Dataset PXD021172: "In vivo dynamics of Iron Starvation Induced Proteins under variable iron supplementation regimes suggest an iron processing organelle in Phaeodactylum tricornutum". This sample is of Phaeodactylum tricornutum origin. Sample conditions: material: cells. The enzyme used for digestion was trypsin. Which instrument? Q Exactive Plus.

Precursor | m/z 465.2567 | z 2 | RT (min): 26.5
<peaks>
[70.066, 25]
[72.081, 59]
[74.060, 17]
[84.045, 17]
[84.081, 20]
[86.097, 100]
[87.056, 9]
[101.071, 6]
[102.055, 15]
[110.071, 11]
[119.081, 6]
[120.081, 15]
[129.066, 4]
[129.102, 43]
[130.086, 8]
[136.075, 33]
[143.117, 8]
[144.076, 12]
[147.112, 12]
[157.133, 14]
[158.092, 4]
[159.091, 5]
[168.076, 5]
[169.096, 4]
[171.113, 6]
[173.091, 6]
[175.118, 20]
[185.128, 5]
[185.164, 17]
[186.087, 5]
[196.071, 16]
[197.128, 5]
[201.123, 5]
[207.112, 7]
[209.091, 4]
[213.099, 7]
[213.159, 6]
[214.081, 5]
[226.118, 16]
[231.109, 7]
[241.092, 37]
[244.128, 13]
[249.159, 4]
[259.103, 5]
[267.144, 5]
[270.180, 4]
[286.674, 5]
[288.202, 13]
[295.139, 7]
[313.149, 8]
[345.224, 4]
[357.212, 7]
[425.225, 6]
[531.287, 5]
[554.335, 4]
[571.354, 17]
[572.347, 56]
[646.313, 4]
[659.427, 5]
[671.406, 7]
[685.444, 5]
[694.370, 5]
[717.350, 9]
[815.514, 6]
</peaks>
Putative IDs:
  VLADGADLR (prob. 99%)
Modified residues: none
Formula: C39H68N12O14
Error: +1.1 ppm
Share of listed intensity explained: 28%
Protein's organism: Phaeodactylum tricornutum
Assigned peaks: 72.08 [imm V], 86.10 [imm L/I], 158.09 [y1-17], 175.12 [y1], 185.16 [a2], 213.16 [b2], 288.20 [y2], 531.29 [y5], 646.31 [y6], 717.35 [y7]